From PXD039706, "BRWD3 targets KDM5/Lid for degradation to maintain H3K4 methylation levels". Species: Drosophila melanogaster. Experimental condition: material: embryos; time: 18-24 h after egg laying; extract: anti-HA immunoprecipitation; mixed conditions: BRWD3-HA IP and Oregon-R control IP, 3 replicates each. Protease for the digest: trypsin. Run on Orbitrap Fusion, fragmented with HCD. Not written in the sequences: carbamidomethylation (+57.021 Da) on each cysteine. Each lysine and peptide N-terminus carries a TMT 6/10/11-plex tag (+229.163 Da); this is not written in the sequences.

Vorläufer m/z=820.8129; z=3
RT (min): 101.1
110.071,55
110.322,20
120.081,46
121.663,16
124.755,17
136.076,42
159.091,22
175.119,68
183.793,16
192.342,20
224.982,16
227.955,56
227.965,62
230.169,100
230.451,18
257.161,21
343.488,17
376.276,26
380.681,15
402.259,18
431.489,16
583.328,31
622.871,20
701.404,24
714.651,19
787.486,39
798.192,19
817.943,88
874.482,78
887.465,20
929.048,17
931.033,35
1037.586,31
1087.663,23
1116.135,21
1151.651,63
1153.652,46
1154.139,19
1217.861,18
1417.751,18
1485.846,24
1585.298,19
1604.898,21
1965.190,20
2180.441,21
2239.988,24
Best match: ATLGEADKEFNLIVNLVR
Posterior probability: 99%
PTMs: only the fixed ones | Elemental formula: C105[13C]8H188N26[15N]2O32 | Calculated monoisotopic mass: 2459.4154 Da | Precursor error: +0.6 ppm | Matched intensity: 42% | Bond coverage: 10 of 17 | From protein: Alpha-actinin, sarcomeric (Actn, P18091) | Location: 588-605 | Measured neutral mass: 2459.417 Da | Residues the ladder does not order: A1-T2, L3-E5, A6-D7, F10-N11, V14-N15, L16-V17
Peak identities:
* 120.081 = imm. F
* 175.119 = y1
* 230.169 = whole tag
* 257.161 = y2-NH3
* 402.259 = b2
* 622.871 = b8++
* 701.404 = b5
* 787.486 = y11++
* 817.943 = b11++
* 874.482 = b12++
* 887.465 = b7
* 931.033 = b13++
* 1037.586 = b15++
* 1087.663 = y9